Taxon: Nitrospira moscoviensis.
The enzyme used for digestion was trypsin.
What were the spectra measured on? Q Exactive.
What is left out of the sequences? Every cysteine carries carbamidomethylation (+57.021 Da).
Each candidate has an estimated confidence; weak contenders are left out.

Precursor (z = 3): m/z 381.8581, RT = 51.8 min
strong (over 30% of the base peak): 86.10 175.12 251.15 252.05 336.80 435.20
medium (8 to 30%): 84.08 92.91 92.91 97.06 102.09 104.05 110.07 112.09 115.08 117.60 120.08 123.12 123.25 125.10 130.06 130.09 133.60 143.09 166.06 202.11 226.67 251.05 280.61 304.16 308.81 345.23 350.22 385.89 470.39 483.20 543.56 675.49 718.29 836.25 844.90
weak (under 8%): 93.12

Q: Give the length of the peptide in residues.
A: It contains 9 residues.

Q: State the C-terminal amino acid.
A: That is arginine (R).

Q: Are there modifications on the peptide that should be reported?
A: No modification to report.

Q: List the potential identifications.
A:
  LHVMDLMER (prob. 0.99)

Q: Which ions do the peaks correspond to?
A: imm. L/I = 86.10 | imm. M = 104.05 | imm. H = 110.07 | imm. R-NH3 = 112.09 | y1 = 175.12 | b2 = 251.15 | y2 = 304.16 | b3 = 350.22 | y3 = 435.20 | int HVMD = 483.20

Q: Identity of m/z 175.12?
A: The peak at m/z 175.12 is the ion y1, which here means the last residue (R), charge 1+.